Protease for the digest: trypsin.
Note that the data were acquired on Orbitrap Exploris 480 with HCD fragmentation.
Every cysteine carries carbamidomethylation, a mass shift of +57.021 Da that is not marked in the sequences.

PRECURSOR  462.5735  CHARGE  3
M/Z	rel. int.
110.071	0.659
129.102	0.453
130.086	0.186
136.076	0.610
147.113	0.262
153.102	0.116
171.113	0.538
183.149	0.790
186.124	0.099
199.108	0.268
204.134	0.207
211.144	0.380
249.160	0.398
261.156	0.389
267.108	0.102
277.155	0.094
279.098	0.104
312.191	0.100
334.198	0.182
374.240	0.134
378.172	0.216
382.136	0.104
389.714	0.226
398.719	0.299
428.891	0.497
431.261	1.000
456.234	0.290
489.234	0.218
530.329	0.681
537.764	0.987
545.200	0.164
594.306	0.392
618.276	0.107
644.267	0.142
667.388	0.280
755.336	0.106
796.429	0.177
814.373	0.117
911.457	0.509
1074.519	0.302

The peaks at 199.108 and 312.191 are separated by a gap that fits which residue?
Subtraction gives 113.083, which matches the residue mass of leucine or isoleucine (L/I) (113.084).

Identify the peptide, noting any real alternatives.
TPLYDEHVGLGGK
Match probability: 0.99
Next best: none in contention

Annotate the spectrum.
ion	m/z
imm(H)	110.071
y1-H2O	129.102
y1-NH3	130.086
imm(Y)	136.076
y1	147.113
a2	171.113
int. PL-CO	183.149
y2-H2O	186.124
b2	199.108
y2	204.134
int. PL	211.144
int. LY-CO	249.160
y3	261.156
int. EH	267.108
int. LY	277.155
int. YD	279.098
b3	312.191
y7(2+)	334.198
y4	374.240
int. DEH	382.136
y8-H2O(2+)	389.714
y8(2+)	398.719
y12(3+)	428.891
y5	431.261
y9(2+)	456.234
int. PLYD	489.234
y6	530.329
y10(2+)	537.764
int. YDEH	545.200
y11(2+)	594.306
int. PLYDE	618.276
y7	667.388
int. PLYDEH	755.336
y8	796.429
y9	911.457
y10	1074.519